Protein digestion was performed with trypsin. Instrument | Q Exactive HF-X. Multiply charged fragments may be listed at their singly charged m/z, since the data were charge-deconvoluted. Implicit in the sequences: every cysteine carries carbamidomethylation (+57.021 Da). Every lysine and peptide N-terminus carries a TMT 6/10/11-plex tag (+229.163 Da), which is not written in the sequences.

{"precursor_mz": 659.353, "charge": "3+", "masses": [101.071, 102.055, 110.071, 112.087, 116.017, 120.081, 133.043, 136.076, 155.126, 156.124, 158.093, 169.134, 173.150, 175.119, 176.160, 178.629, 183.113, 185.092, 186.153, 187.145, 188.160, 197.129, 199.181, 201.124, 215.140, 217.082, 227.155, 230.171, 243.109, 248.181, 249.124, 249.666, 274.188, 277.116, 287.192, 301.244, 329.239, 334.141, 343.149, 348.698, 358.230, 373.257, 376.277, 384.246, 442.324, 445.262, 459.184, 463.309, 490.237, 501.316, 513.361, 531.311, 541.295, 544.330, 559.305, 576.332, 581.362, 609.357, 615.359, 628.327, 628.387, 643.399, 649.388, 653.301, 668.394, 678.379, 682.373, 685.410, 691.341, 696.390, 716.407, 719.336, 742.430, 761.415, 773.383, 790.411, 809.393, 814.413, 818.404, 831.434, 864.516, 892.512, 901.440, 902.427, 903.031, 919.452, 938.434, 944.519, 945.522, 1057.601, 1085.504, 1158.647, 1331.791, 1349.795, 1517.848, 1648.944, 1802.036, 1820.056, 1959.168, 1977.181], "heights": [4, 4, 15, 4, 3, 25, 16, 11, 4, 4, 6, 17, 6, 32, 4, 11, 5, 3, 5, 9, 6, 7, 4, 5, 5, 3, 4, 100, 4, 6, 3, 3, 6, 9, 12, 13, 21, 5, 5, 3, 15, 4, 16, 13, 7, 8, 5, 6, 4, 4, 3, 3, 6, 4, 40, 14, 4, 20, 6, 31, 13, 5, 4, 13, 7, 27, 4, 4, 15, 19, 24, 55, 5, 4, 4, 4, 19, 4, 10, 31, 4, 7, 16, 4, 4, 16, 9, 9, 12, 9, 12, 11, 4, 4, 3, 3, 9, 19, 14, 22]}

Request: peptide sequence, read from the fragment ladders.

With a charge of 3+, the precursor at m/z 659.353 amounts to 1975.037 Da as a neutral molecule.

With water plus a proton (19.018) as the starting point, the y ladder from the C-terminus reads:
y1 175.119: +156.101 = R
y2 274.188: +99.069 = V
y3 373.257: +99.069 = V
y4 501.316: +128.059 = Q
y5 615.359: +114.043 = N
y6 716.407: +101.048 = T
y7 831.434: +115.027 = D
y8 944.519: +113.085 = L/I
y9 1057.601: +113.082 = L/I
y10 1158.647: +101.046 = T
MH+ - last y ion: 817.40 = unidentified residues

Here is the b series, read from the N-terminus and starting from a proton (1.007):
b1 358.230: +357.223 = Q with the terminal +229.16
b2 445.262: +87.032 = S
b3 559.305: +114.043 = N
b4 719.336: +160.031 = C(+57.02)
b5 818.404: +99.068 = V
b6 919.452: +101.048 = T

Sequence matched: QSNCVTLLDTNQVVR (theoretical mass 1975.036 Da). Note that the steps do not separate L from I.

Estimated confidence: 99%
Assignments: immonium Q at 101.071 | immonium R-NH3 at 112.087 | immonium C(cam) at 133.043 | y1-NH3 at 158.093 | y1 at 175.119 | whole tag at 230.171 | y2 at 274.188 | b1 at 358.230 | y3 at 373.257 | b2 at 445.262 | internal DTNQ at 459.184 | y4 at 501.316 | a3 at 531.311 | b3-H2O at 541.295 | b3 at 559.305 | y5 at 615.359 | a4 at 691.341 | y6 at 716.407 | b4 at 719.336 | a5 at 790.411 | y7-NH3 at 814.413 | b5 at 818.404 | y7 at 831.434 | b6-H2O at 901.440 | b6-NH3 at 902.427 | b6 at 919.452 | y8 at 944.519 | y9 at 1057.601 | y10 at 1158.647